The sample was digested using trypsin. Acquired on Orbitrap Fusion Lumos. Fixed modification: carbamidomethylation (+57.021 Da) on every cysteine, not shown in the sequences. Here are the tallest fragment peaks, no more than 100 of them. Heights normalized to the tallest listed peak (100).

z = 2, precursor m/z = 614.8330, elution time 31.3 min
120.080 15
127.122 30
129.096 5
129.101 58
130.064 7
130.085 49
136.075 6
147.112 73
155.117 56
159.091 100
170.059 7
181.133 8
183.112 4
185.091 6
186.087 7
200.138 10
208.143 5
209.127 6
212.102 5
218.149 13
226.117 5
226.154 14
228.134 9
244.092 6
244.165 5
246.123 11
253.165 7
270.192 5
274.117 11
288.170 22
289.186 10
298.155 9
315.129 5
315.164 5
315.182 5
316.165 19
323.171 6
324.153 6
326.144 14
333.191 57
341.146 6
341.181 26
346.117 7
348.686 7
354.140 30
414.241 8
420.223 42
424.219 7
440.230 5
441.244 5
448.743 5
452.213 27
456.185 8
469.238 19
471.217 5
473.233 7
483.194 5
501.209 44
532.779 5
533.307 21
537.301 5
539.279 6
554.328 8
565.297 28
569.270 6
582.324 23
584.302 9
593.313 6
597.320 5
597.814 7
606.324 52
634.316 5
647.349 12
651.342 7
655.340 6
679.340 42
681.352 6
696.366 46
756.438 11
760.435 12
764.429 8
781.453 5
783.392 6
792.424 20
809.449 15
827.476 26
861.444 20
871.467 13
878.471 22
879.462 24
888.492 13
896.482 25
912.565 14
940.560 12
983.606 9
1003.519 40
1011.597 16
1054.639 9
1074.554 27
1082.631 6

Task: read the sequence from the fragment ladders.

The precursor at m/z 614.8330 with charge 2+ has a neutral mass of 1227.651 Da.

y ladder (C-terminus first), start = water + proton (19.018):
y1 147.112: +128.094 = K
y2 333.191: +186.079 = W
y3 420.223: +87.032 = S
y4 533.307: +113.084 = L/I
y5 647.349: +114.042 = N
y6 760.435: +113.086 = L/I
y7 888.492: +128.057 = Q
y8 1003.519: +115.027 = D
y9 1074.554: +71.035 = A
The last y ion falls 154.10 short of MH+, which corresponds to K with the terminal +26.02

With a proton (1.007) as the starting point, the b ladder from the N-terminus reads:
b1 155.117: +154.110 = K with the terminal +26.02
b2 226.154: +71.037 = A
b3 341.181: +115.027 = D
b4 469.238: +128.057 = Q
b5 582.324: +113.086 = L/I
b6 696.366: +114.042 = N
b7 809.449: +113.083 = L/I
b8 896.482: +87.033 = S
Spacing between the final b ion and MH+ minus water: 314.17 = a gap that could be K + W

The matched sequence, [+26.0157]-KADQLNLSWK, has a theoretical mass of 1227.661 Da. The ladders do not distinguish L from I.

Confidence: 90%
Assignments:
* 159.09 = imm W
* 147.11 = y1
* 129.10 = y1-H2O
* 333.19 = y2
* 155.12 = b1
* 606.32 = precursor-NH3++
* 130.09 = y1-NH3
* 696.37 = b6
* 420.22 = y3
* 679.34 = b6-NH3
* 1003.52 = y8
* 127.12 = a1
* 565.30 = b5-NH3
* 1074.55 = y9
* 452.21 = b4-NH3
* 341.18 = b3
* 896.48 = b8
* 879.46 = b8-NH3
* 582.32 = b5
* 878.47 = b8-H2O
* 533.31 = y4
* 792.42 = b7-NH3
* 469.24 = b4
* 316.17 = y2-NH3
* 809.45 = b7
* 226.15 = b2
* 888.49 = y7
* 871.47 = y7-NH3
* 760.44 = y6
* 647.35 = y5
* 246.12 = SW-CO internal
* 274.12 = SW internal
* 200.14 = LN-CO internal
* 228.13 = LN internal
* 554.33 = a5
* 348.69 = b6++
* 244.09 = DQ internal
* 324.15 = b3-NH3
* 323.17 = b3-H2O
* 209.13 = b2-NH3
* 315.18 = y2-H2O
* 315.16 = NLS internal
* 781.45 = a7
* 441.24 = a4
* 471.22 = DQLN internal
* 208.14 = b2-H2O
* 315.13 = ADQ internal
* 440.23 = b8-NH3++
* 448.74 = b8++
* 532.78 = b9-H2O++